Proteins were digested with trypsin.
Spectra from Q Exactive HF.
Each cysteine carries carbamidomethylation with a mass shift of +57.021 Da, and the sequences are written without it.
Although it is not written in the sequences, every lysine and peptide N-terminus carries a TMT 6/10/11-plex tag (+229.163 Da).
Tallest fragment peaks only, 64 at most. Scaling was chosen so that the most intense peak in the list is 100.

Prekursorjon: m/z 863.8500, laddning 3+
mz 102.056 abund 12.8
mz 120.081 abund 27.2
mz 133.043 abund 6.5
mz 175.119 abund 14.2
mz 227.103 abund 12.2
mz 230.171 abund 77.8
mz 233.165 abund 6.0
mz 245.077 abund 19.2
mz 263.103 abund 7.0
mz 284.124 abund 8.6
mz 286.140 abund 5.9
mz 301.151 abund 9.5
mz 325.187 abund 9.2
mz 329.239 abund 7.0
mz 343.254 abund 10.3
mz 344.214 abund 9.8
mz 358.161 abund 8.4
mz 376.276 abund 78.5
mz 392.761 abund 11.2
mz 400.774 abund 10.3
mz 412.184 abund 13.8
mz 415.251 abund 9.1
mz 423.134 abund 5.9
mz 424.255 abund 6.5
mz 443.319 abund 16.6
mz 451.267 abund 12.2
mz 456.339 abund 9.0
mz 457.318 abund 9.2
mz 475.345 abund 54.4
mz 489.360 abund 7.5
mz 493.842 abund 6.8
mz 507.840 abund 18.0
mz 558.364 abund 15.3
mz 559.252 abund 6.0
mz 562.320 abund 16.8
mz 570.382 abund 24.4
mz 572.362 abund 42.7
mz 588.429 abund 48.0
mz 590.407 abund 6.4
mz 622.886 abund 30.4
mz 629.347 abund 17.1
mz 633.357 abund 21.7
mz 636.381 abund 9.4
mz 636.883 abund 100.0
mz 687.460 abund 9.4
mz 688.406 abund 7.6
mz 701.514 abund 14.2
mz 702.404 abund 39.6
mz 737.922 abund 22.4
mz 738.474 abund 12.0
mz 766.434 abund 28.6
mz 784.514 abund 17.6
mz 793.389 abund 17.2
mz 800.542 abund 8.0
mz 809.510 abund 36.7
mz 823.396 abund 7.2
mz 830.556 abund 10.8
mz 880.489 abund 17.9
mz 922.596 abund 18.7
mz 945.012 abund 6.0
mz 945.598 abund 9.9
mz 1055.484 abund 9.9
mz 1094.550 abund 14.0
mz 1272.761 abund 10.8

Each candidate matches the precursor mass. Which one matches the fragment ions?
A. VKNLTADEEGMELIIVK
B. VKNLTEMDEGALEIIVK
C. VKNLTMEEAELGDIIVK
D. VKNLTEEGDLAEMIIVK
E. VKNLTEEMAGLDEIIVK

The answer is E, VKNLTEEMAGLDEIIVK.

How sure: near certain
What each peak is:
  102.056 immonium E
  230.171 intact tag
  245.077 int DE
  286.140 int GLD
  329.239 b1
  358.161 int LDE
  376.276 y1
  400.774 b3^2
  457.318 b4^2
  475.345 y2
  507.840 b5^2
  572.362 b6^2
  588.429 y3
  636.883 b7^2
  701.514 y4
  702.404 b8^2
  737.922 b9^2
  766.434 b10^2
  800.542 b3
  830.556 y5
  880.489 b12^2
  945.012 b13^2
  1272.761 b7